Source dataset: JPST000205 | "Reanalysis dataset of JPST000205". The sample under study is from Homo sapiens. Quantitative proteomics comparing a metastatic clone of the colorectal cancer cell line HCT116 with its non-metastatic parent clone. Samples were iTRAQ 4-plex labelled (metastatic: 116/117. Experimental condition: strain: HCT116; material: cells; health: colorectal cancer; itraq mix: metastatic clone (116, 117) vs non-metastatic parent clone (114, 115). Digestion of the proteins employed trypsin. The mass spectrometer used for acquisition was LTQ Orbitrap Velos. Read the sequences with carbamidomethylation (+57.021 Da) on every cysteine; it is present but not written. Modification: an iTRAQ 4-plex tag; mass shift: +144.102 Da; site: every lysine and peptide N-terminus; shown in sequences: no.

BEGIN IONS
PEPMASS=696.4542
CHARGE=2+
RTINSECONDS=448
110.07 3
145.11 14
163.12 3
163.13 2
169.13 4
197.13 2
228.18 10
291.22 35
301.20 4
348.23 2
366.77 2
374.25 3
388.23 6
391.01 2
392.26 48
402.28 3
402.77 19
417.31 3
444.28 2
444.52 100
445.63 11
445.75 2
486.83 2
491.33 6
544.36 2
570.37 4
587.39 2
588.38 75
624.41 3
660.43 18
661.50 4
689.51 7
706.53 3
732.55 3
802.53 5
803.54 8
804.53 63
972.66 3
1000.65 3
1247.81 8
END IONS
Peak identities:
- 291.22: y1
- 392.26: y2
- 491.33: y3
- 588.38: y4
- 417.31: b1
- 689.51: b2
- 804.53: b3
- 1000.65: b5
- 374.25: y2-H2O
- 570.37: y4-H2O
- 972.66: a5
- 169.13: PV-CO internal
- 197.13: PV internal
- 388.23: KD internal
- 145.11: whole tag
Peptide: KKDPVTK
Confidence in the match: very strong, 99%
Modifications: only the fixed ones
Mass error: -4.1 ppm
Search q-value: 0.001
Protein match: Oxysterol-binding protein 1 (OSBP, P22059)
Protein positions: 775-781